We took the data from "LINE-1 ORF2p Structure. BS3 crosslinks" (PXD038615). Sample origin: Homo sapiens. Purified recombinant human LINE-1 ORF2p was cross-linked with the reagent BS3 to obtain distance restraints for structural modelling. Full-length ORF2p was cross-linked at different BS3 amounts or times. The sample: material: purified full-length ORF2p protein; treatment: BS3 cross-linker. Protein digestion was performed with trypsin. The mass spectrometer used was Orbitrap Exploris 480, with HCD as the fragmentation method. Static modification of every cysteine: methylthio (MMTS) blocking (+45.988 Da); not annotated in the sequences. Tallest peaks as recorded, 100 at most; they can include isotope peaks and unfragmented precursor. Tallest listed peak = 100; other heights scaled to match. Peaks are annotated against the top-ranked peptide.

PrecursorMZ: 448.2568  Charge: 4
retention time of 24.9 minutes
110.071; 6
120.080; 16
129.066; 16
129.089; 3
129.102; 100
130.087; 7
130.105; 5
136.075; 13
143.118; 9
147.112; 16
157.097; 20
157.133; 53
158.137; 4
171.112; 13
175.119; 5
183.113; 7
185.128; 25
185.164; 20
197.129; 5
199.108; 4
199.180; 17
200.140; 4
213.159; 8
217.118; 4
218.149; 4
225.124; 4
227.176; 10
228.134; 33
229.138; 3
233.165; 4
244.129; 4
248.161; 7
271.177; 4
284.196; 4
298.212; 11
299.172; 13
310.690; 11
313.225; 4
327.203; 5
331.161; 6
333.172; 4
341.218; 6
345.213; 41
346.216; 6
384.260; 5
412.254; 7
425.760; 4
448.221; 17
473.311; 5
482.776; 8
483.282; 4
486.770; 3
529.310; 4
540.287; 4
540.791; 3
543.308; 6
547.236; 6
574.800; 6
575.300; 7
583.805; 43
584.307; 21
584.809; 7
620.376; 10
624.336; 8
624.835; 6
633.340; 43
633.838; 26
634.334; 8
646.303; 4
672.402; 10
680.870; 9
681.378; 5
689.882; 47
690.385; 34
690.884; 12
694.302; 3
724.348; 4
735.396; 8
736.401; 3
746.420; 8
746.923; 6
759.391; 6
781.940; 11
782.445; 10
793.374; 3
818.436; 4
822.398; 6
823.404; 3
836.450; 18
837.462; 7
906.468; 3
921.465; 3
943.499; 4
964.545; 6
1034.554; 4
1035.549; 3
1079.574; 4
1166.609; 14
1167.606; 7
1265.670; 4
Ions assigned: y(1) +K = 147.112, y(2) +T = 248.161, y(3) +P = 345.213, y(4) +K = 473.311, y(5) +F = 620.376, y(5)++ = 310.690, y(6) +D = 735.396, y(7) +T = 836.450, y(8) +K = 964.545, y(8)++ = 482.776, y(9) +D = 1079.574, y(9)++ = 540.287, y(10) +S = 1166.609, y(10)++ = 583.805, y(11) +V = 1265.670, y(11)++ = 633.340, y(12)++ +L = 689.882, y(13)++ +I = 746.420, y(14)++ +A = 781.940, b(2) +AG = 129.066, b(3) +V = 228.134, b(4) +A = 299.172, b(5) +I = 412.254, y(1)-H2O = 129.102, y(1)-NH3 = 130.087, y(3)-H2O = 327.203, y(7)-H2O = 818.436, y(10)-H2O++ = 574.800, y(11)-H2O++ = 624.336, y(12)-H2O++ = 680.870, a(3) = 200.140, a(4) = 271.177, a(5) = 384.260, int(VA-CO) = 143.118, int(GV) = 157.097, int(AI-CO) = 157.133, int(VA) = 171.112, int(AI) = 185.128, int(LV-CO) = 185.164, int(PT) = 199.108, int(IL-CO) = 199.180, int(LV) = 213.159, int(IL) = 227.176, int(DK) = 244.129, int(VAI) = 284.196, int(AIL) = 298.212, int(SDK) = 331.161, int(GVAI) = 341.218, F immonium = 120.080, y(1)-H2O iso1 = 130.105, int(AI-CO) iso1 = 158.137, b(3) iso1 = 229.138, y(3) iso1 = 346.216, y(8)++ iso1 = 483.282, y(9)++ iso1 = 540.791, y(10)-H2O++ iso1 = 575.300, y(10)++ iso1 = 584.307, y(10)++ iso2 = 584.809, y(11)-H2O++ iso1 = 624.835, y(11)++ iso1 = 633.838, y(11)++ iso2 = 634.334, y(12)-H2O++ iso1 = 681.378, y(12)++ iso1 = 690.385, y(12)++ iso2 = 690.884, y(6) iso1 = 736.401, y(13)++ iso1 = 746.923, y(14)++ iso1 = 782.445, y(10) iso1 = 1167.606
Best candidate: AGVAILVSDKTDFKPTK
Est. probability: 0.99
Calculated mass: 1788.9985 Da